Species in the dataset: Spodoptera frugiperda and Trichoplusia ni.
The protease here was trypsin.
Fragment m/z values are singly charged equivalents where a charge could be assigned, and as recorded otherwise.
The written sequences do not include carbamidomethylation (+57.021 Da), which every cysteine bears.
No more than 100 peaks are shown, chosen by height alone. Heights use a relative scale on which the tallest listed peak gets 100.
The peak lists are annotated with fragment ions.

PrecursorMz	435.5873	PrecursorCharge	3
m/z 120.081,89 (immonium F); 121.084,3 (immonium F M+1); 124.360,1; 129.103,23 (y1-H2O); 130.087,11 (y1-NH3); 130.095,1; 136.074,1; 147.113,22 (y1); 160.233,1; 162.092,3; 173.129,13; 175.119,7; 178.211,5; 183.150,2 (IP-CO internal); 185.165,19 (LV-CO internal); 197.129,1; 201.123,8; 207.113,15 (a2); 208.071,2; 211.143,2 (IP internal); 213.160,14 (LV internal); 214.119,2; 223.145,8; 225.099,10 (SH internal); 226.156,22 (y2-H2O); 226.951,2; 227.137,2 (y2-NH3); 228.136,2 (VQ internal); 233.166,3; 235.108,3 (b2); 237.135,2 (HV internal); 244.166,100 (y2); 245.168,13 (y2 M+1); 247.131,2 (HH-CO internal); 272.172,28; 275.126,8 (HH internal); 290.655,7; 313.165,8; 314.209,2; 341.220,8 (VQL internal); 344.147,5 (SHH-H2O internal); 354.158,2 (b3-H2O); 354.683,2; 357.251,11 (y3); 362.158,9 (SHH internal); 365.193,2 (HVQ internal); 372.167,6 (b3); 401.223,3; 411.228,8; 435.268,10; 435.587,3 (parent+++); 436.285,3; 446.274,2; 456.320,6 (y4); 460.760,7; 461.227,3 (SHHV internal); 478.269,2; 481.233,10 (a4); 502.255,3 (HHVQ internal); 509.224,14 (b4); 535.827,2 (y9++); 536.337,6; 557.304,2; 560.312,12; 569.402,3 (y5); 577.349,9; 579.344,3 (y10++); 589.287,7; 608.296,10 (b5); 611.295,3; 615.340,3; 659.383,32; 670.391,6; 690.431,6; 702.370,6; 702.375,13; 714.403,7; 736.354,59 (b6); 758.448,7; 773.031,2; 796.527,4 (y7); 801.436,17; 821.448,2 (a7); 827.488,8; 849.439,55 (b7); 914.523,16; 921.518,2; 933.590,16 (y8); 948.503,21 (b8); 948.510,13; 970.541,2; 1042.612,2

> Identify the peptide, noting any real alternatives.
FSHHVQLVIPK
Est. probability: 0.99
Alternative assignments: none